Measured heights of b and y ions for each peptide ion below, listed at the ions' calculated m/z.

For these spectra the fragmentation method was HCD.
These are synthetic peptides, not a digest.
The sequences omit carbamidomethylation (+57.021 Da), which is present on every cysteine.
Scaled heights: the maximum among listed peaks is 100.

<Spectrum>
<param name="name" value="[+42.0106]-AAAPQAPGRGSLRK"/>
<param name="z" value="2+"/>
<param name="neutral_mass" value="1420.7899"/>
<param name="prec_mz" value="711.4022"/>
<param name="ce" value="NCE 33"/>
<mz>1166.675 1119.591 941.564 870.527 862.453 654.878 638.349 619.360 583.841 560.352 552.278 503.330 481.241 471.286 435.767 416.298 353.182 303.214 256.129 185.092 147.113</mz>
<intensity>8.0 5.0 2.0 5.0 5.0 5.0 47.0 10.0 32.0 9.0 4.0 1.0 3.0 6.0 10.0 2.0 3.0 3.0 37.0 100.0 5.0</intensity>
<label>"y11" "b12" "y9" "y8" "b9" "y13(2+)" "b13(2+)" "y12(2+)" "y11(2+)" "y5" "b6" "y4" "b5" "y9(2+)" "y8(2+)" "y3" "b4" "y2" "b3" "b2" "y1"</label>
</Spectrum>

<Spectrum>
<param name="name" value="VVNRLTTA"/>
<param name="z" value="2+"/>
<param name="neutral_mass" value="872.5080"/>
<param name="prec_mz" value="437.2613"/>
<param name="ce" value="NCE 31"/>
<mz>784.468 774.447 683.420 675.378 582.372 561.336 469.288 199.144 191.103</mz>
<intensity>3.0 46.0 16.0 100.0 7.0 4.0 13.0 12.0 19.0</intensity>
<label>"b7" "y7" "b6" "y6" "b5" "y5" "b4" "b2" "y2"</label>
</Spectrum>

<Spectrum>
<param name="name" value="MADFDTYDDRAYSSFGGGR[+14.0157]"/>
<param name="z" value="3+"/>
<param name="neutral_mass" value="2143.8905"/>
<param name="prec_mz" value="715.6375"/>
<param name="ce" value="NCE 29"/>
<mz>1007.432 971.914 914.400 844.395 840.866 783.353 732.829 681.331 651.297 594.299 593.784 580.207 536.270 507.267 465.180 360.199 318.112 203.085 189.135</mz>
<intensity>54.0 100.0 47.0 2.0 64.0 50.0 22.0 7.0 11.0 28.0 30.0 2.0 13.0 3.0 2.0 5.0 28.0 24.0 1.0</intensity>
<label>"y18(2+)" "y17(2+)" "y16(2+)" "y8" "y15(2+)" "y14(2+)" "y13(2+)" "y7" "y12(2+)" "y6" "y11(2+)" "b5" "y10(2+)" "y5" "b4" "y4" "b3" "b2" "y1"</label>
</Spectrum>

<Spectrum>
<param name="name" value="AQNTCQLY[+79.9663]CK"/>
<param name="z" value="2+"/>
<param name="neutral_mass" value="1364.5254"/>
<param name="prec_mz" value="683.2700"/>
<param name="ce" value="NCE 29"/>
<mz>1166.437 1059.396 1052.394 951.346 816.367 791.316 703.283 663.257 647.751 583.722 550.173 526.701 476.177 415.194 314.146 307.143 200.103 147.113</mz>
<intensity>100.0 2.0 47.0 38.0 4.0 8.0 2.0 32.0 8.0 9.0 54.0 6.0 3.0 7.0 12.0 29.0 62.0 10.0</intensity>
<label>"y8" "b8" "y7" "y6" "b7" "y5" "b6" "y4" "y9(2+)" "y8(2+)" "y3" "y7(2+)" "y6(2+)" "b4" "b3" "y2" "b2" "y1"</label>
</Spectrum>

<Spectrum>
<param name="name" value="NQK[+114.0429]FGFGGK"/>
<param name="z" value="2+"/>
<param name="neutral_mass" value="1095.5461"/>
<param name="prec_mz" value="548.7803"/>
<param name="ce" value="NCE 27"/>
<mz>982.510 950.448 893.426 854.452 836.405 689.337 632.315 612.314 491.759 485.247 475.728 465.246 427.730 408.224 261.156 243.109 204.134 147.113</mz>
<intensity>4.0 3.0 4.0 100.0 9.0 2.0 9.0 96.0 56.0 40.0 1.0 50.0 6.0 11.0 29.0 37.0 8.0 6.0</intensity>
<label>"y8" "b8" "b7" "y7" "b6" "b5" "b4" "y6" "y8(2+)" "b3" "b8(2+)" "y5" "y7(2+)" "y4" "y3" "b2" "y2" "y1"</label>
</Spectrum>

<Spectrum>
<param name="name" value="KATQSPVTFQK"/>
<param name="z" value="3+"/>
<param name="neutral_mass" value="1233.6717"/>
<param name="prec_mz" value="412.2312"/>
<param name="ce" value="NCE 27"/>
<mz>813.446 806.441 719.409 712.399 622.356 613.330 523.287 518.277 516.278 429.246 422.240 407.227 403.724 360.208 307.169 301.187 275.171 262.147 258.642 215.126 200.139 147.113</mz>
<intensity>1.0 3.0 40.0 7.0 26.0 4.0 100.0 2.0 57.0 19.0 20.0 2.0 2.0 36.0 6.0 3.0 18.0 5.0 7.0 5.0 3.0 8.0</intensity>
<label>"b8" "y7" "y6" "b7" "y5" "b6" "y4" "y9(2+)" "b5" "b4" "y3" "b8(2+)" "y7(2+)" "y6(2+)" "b6(2+)" "b3" "y2" "y4(2+)" "b5(2+)" "b4(2+)" "b2" "y1"</label>
</Spectrum>

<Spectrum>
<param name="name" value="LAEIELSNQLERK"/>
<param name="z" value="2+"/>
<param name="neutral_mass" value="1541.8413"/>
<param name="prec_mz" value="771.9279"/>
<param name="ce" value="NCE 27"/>
<mz>1229.685 1116.601 987.558 874.474 787.442 715.386 679.867 615.346 556.298 427.255 314.171 303.214 185.128</mz>
<intensity>33.3 100.0 83.3 100.0 33.3 50.0 83.3 50.0 33.3 33.3 100.0 33.3 50.0</intensity>
<label>"y10" "y9" "y8" "y7" "y6" "y12(2+)" "y11(2+)" "y10(2+)" "b5" "b4" "b3" "y2" "b2"</label>
</Spectrum>

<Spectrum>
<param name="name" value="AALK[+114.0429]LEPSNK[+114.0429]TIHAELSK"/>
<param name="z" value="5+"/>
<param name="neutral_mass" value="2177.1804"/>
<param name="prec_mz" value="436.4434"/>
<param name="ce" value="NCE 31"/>
<mz>898.499 797.452 747.917 719.886 684.367 671.360 627.844 570.822 547.309 480.260 476.271 461.253 449.753 399.229 347.229 342.687 256.166 234.145 147.113 143.081</mz>
<intensity>27.0 17.0 11.0 81.0 63.0 38.0 35.0 25.0 56.0 100.0 23.0 19.0 15.0 26.0 22.0 28.0 14.0 33.0 44.0 46.0</intensity>
<label>"y8" "y7" "b12(2+)" "y12(2+)" "y6" "y11(2+)" "y10(2+)" "y9(2+)" "y5" "y12(3+)" "y4" "b11(3+)" "y8(2+)" "y7(2+)" "y3" "y6(2+)" "b3" "y2" "y1" "b2"</label>
</Spectrum>

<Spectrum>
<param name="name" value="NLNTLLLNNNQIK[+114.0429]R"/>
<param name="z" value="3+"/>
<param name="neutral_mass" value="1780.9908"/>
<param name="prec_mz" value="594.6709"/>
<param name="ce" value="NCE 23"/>
<mz>1113.612 1000.528 886.485 777.939 720.918 670.394 669.393 658.399 613.852 557.310 530.341 500.768 443.746 443.225 417.257 342.177 228.134 175.119</mz>
<intensity>8.0 14.0 9.0 100.0 26.0 20.0 6.0 8.0 26.0 16.0 9.0 9.0 4.0 5.0 12.0 4.0 35.0 9.0</intensity>
<label>"y8" "y7" "y6" "y12(2+)" "y11(2+)" "y10(2+)" "b6" "y4" "y9(2+)" "y8(2+)" "y3" "y7(2+)" "y6(2+)" "b4" "y2" "b3" "b2" "y1"</label>
</Spectrum>

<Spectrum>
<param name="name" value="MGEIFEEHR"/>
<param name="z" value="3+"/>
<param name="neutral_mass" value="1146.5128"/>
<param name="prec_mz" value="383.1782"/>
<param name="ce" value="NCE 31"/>
<mz>830.416 717.331 570.263 508.743 441.220 415.711 359.169 318.112 312.178 285.635 189.069 175.119 156.593</mz>
<intensity>23.0 100.0 57.0 1.0 31.0 7.0 16.0 8.0 44.0 1.0 7.0 31.0 4.0</intensity>
<label>"y6" "y5" "y4" "y8(2+)" "y3" "y6(2+)" "y5(2+)" "b3" "y2" "y4(2+)" "b2" "y1" "y2(2+)"</label>
</Spectrum>

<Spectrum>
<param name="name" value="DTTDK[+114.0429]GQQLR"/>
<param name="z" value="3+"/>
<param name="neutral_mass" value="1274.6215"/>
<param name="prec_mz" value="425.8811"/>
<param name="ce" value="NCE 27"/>
<mz>843.480 601.342 580.805 544.320 530.281 479.757 422.243 416.262 288.203 217.082 175.119</mz>
<intensity>13.0 100.0 8.0 21.0 83.0 24.0 53.0 68.0 33.0 52.0 32.0</intensity>
<label>"y6" "y5" "y9(2+)" "y4" "y8(2+)" "y7(2+)" "y6(2+)" "y3" "y2" "b2" "y1"</label>
</Spectrum>

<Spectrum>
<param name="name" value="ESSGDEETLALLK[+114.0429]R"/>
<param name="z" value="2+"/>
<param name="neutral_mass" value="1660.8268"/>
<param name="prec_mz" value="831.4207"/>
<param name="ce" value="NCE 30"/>
<mz>1445.759 1358.727 1301.706 1186.679 1057.636 1019.416 928.594 827.546 766.899 714.462 643.425 530.341 476.162 417.257 175.119</mz>
<intensity>11.0 17.0 10.0 29.0 52.0 6.0 91.0 57.0 7.0 100.0 58.0 45.0 6.0 29.0 22.0</intensity>
<label>"y12" "y11" "y10" "y9" "y8" "b10" "y7" "y6" "y13(2+)" "y5" "y4" "y3" "b5" "y2" "y1"</label>
</Spectrum>

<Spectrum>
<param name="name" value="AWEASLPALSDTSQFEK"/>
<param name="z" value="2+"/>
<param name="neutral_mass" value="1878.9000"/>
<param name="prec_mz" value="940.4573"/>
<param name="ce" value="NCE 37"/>
<mz>1222.595 1125.542 1054.505 941.421 854.389 739.362 638.314 551.282 458.203 423.224 387.166 258.124 147.113</mz>
<intensity>100.0 5.0 20.0 34.0 16.0 34.0 31.0 8.0 7.0 31.0 54.0 99.0 16.0</intensity>
<label>"y11" "y10" "y9" "y8" "y7" "y6" "y5" "y4" "b4" "y3" "b3" "b2" "y1"</label>
</Spectrum>

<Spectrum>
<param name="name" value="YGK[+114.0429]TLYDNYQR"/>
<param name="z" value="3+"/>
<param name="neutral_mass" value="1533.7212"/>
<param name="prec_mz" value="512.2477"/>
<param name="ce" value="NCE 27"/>
<mz>1072.506 1069.495 971.458 955.452 858.374 840.425 695.311 686.336 677.362 657.826 580.284 564.278 486.233 478.230 466.241 463.230 429.691 420.716 348.159 339.184 303.178 290.646 233.624 221.092 175.119</mz>
<intensity>8.0 3.0 6.0 7.0 44.0 8.0 100.0 10.0 44.0 8.0 59.0 10.0 2.0 3.0 43.0 12.0 10.0 2.0 1.0 3.0 24.0 2.0 3.0 6.0 11.0</intensity>
<label>"y8" "b8" "y7" "b7" "y6" "b6" "y5" "y10(2+)" "b5" "y9(2+)" "y4" "b4" "y7(2+)" "b7(2+)" "y3" "b3" "y6(2+)" "b6(2+)" "y5(2+)" "b5(2+)" "y2" "y4(2+)" "y3(2+)" "b2" "y1"</label>
</Spectrum>